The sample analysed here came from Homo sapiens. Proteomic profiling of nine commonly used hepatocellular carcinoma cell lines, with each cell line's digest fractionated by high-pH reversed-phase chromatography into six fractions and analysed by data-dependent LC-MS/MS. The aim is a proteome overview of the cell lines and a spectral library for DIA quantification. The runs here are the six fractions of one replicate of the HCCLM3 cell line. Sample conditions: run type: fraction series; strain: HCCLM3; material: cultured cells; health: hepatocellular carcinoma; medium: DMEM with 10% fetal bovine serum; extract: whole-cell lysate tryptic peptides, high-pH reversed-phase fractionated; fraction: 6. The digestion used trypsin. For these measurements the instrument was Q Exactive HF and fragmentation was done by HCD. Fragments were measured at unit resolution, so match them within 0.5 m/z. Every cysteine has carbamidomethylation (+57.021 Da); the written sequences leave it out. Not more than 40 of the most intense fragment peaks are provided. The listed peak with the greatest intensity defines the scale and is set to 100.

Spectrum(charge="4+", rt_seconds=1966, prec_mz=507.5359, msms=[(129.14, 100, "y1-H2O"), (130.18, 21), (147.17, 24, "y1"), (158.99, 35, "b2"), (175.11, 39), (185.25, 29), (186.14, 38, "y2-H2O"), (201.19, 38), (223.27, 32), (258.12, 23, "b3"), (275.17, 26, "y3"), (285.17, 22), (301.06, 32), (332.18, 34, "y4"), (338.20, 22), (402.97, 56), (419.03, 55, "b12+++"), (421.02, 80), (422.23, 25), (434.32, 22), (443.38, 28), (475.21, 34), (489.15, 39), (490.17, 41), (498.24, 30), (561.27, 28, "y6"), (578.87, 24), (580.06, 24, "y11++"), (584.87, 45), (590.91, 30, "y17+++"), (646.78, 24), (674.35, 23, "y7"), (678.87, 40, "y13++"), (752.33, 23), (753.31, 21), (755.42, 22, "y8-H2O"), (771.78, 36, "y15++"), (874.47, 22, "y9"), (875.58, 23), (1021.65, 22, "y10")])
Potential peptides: {"TGVEVGKPTHFTVLTKGAGK": "99%"}
Error: -3.3 ppm | Explained intensity: 44% | Observed mass: 2026.114 Da | Order not fixed by the main ion series: T1-G2, E4-V5, G6-K7, P8-T9, T15-K16, A18-G19